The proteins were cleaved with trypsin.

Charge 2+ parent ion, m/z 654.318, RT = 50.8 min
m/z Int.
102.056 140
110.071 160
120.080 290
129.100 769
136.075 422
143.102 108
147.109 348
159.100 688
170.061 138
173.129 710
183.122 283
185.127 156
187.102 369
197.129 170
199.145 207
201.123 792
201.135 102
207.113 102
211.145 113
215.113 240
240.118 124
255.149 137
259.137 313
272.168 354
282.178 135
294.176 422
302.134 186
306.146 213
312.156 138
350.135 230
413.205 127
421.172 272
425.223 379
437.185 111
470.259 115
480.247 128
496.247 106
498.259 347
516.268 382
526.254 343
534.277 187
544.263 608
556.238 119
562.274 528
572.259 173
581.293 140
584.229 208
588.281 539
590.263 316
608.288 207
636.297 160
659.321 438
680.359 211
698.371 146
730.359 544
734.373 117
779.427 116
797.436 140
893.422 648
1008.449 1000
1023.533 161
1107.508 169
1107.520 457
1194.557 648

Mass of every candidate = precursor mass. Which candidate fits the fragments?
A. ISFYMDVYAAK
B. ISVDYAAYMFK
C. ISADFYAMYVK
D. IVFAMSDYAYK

B, that is, ISVDYAAYMFK.

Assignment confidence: 99%
Annotation: 120.080 is F immonium, 136.075 is Y immonium, 173.129 is a2+, 201.123 is b2+, 282.178 is b3-H2O+, 302.134 is SVD internal, 306.146 is YAA internal, 350.135 is DYA internal, 421.172 is DYAA internal, 425.223 is y3+, 437.185 is AAYM internal, 588.281 is y4+, 659.321 is y5+, 730.359 is y6+, 893.422 is y7+, 1008.449 is y8+, 1107.520 is y9+, 1194.557 is y10+